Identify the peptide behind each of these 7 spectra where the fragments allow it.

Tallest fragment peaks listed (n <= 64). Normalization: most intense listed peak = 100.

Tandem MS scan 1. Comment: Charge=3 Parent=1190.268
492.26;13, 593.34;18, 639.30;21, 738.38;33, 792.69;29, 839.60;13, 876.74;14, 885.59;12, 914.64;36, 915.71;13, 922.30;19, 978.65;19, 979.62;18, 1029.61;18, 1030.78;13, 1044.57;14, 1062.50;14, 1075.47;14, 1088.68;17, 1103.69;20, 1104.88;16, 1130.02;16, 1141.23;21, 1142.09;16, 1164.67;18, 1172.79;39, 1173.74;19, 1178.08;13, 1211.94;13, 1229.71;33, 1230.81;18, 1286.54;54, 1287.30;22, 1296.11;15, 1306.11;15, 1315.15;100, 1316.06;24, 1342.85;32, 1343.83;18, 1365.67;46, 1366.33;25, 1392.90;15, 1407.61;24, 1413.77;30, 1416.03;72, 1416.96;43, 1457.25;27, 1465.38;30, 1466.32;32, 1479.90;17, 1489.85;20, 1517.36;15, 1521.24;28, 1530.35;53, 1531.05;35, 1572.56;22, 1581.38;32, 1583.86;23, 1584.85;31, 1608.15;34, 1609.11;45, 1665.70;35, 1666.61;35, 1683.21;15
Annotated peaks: y5 593.34 | y8 914.64 | y9 1029.61 | y11 1229.71 | y12 1342.85 | y13 1413.77 | y15 1583.86 | y15^2 792.69 | y17^2 885.59 | y21^2 1088.68 | y25^2 1286.54 | y26^2 1315.15 | y27^2 1365.67 | y28^2 1416.03 | y30^2 1530.35 | y32^2 1608.15 | y33^2 1665.70 | b6 639.30 | b7 738.38 | b8 839.60 | b31^2 1517.36 | b32^2 1581.38 | b33^3 1103.69 | y17-18^2 876.74 | b5-18 492.26 | b30-18^2 1479.90 | b32-18^2 1572.56 | y8 isotope 915.71 | y9 isotope 1030.78 | y11 isotope 1230.81 | y12 isotope 1343.83
Call: HTDGVEVTTGPLGQ[Deamidated]GFAMSVGLALAEDHLAGKFNK, 65%; or HTDGVEVTTGPLGQGFAMSVGLALAEDHLAGKFNK with an M+1 precursor, 20%
Deamidation and a 13C precursor both add about 1 Da.
Source protein: Transketolase (tkt, P66962)

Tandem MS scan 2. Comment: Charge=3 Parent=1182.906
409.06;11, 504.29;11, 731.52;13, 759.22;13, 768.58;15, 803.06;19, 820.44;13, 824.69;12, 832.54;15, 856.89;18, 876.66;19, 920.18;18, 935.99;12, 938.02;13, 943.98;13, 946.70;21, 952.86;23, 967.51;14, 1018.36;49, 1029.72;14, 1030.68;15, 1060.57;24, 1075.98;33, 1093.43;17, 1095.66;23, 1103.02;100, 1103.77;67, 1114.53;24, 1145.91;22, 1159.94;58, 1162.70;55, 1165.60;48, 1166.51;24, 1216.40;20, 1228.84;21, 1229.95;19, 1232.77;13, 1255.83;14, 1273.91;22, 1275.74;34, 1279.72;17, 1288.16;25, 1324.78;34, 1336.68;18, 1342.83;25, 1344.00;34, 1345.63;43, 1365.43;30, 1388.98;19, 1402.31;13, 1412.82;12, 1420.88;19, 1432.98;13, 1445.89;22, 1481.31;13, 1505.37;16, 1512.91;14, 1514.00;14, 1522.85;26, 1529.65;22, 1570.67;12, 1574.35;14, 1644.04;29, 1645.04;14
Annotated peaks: y4 504.29 | y6 731.52 | y7 832.54 | y10 1162.70 | y11 1275.74 | y12 1388.98 | y13^2 759.22 | y17^2 952.86 | y18^2 1018.36 | y20^2 1103.02 | y21^2 1159.94 | y23^2 1288.16 | y24^2 1345.63 | b13 1342.83 | b15 1512.91 | b16 1644.04 | y9-18 1029.72 | y9-17 1030.68 | b13-18 1324.78 | b15 isotope 1514.00 | b16 isotope 1645.04
Call: GITEADASINWALGLMNEGSQIIDNTTNLFGDR[Label:13C(6)15N(4)], 90%
Mods: a heavy SILAC label on R33 | Chemical formula: C145[13C]6H238N38[15N]4O54S | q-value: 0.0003 | Source protein: FeS assembly protein SufD (sufD, A0A0H3KFA1)

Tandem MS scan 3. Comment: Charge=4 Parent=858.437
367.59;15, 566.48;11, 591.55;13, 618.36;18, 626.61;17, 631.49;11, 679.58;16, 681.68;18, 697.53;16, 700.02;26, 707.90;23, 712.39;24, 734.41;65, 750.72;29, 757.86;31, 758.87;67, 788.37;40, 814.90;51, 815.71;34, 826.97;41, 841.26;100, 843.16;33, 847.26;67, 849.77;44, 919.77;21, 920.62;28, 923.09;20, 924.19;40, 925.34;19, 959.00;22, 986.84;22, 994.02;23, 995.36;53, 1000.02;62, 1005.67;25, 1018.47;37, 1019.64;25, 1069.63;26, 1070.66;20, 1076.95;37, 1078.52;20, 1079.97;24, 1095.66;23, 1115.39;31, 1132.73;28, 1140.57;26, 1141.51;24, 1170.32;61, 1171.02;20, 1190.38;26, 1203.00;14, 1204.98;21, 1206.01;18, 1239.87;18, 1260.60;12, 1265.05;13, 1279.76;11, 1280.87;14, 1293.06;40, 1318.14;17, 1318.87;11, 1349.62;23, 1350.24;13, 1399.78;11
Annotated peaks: y5 566.48 | y7 734.41 | y15^2 814.90 | y17^2 923.09 | y20^2 1076.95 | y22^3 788.37 | b8 1069.63 | b10 1279.76 | b17^2 986.84 | b20^2 1170.32 | b23^2 1349.62 | y9 or y19^2 995.36 | b8 isotope 1070.66
Call: LYESNK[Label:13C(6)15N(2)]YYPIYGSSELGK[Label:13C(6)15N(2)]DDPFNPAIALNK[Label:13C(6)15N(2)], 90%
Mods: a heavy SILAC label on K6, a heavy SILAC label on K18 and a heavy SILAC label on K30 | Chemical formula: C139[13C]18H232N30[15N]6O49 | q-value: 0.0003 | Source protein: Protein DltD (dltD, A0A0H3K6Z5)

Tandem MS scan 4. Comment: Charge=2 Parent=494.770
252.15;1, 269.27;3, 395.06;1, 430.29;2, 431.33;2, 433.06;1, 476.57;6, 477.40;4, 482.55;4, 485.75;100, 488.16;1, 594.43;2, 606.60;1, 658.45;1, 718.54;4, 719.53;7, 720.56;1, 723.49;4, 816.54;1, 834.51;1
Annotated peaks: y4 594.43 | y5 723.49 | b6 834.51 | prec-18^2 485.75
Call: EK[Label:13C(6)15N(2)]EYYLK[Label:13C(6)15N(2)], 90%
Mods: a heavy SILAC label on K2 and a heavy SILAC label on K7 | Chemical formula: C34[13C]12H69N5[15N]4O14 | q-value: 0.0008 | Source protein: Transcriptional regulator SarA (sarA, A6QES8)

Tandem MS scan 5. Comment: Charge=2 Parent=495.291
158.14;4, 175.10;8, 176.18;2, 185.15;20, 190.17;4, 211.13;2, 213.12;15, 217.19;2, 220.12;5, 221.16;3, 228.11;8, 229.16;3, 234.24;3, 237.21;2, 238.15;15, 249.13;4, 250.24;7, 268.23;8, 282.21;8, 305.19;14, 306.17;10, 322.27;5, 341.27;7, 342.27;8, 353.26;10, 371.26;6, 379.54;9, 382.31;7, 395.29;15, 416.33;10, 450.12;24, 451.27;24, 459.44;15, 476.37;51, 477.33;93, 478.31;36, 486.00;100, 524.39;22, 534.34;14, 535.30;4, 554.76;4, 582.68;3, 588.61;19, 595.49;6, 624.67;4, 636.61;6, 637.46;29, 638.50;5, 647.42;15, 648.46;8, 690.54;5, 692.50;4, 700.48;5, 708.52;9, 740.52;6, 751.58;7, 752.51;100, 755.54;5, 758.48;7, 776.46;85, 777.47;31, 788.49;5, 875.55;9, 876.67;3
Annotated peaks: y1 185.15 | y2 282.21 | y3 395.29 | y4 524.39 | y5 637.46 | y6 752.51 | b2 238.15 | b3 353.26 | b5 595.49 | b6 708.52 | b2-18 220.12 | b6-18 690.54 | b7-17 788.49 | prec-18^2 486.00 | y5 isotope 638.50
Call: TK[Label:13C(6)15N(2)]DIEIPR[Label:13C(6)15N(4)], 99%
Mods: a heavy SILAC label on K2 and a heavy SILAC label on R8 | Chemical formula: C30[13C]12H74N6[15N]6O14 | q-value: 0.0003 | Source protein: Ribosome maturation factor RimP (rimP, A6QGG5)

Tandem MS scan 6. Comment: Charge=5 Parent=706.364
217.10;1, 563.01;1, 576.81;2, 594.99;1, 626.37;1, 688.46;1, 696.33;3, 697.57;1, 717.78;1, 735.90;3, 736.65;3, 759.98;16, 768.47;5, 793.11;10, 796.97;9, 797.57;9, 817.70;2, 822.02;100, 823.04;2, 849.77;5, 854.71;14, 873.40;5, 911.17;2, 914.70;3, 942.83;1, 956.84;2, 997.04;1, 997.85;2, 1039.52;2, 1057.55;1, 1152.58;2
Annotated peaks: y6 696.33 | y16^2 914.70 | y21^3 759.98 | y22^3 793.11 | y24^3 849.77 | y25^3 873.40
Call: LMVDMAHIAGLVAAGLHPNPVEYADFVTTTTHK[Label:13C(6)15N(2)], 90%
Mods: a heavy SILAC label on K33 | Chemical formula: C152[13C]6H247N39[15N]2O46S2 | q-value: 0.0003 | Source protein: Serine hydroxymethyltransferase (glyA, A6QIV7)

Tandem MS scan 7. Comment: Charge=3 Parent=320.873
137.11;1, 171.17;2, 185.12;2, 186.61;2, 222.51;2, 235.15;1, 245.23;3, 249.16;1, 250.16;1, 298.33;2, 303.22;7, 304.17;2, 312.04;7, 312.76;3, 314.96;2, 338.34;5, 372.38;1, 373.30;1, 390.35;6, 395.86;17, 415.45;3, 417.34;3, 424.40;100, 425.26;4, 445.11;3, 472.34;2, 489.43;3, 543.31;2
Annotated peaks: y3 390.35 | y4 489.43 | y4^2 245.23 | y6^2 338.34 | y7^2 395.86 | y8^2 424.40 | b5 472.34
Call: IGDSVVVK[Label:13C(6)15N(2)]K[Label:13C(6)15N(2)], 99%
Mods: a heavy SILAC label on K8 and a heavy SILAC label on K9 | Chemical formula: C30[13C]12H77N7[15N]4O13 | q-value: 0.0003 | Source protein: DNA ligase (ligA, A6QID2)

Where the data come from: Sample from Staphylococcus aureus subsp. aureus str. Newman. Proteins were digested with trypsin. Fragment tolerance: 0.5 m/z.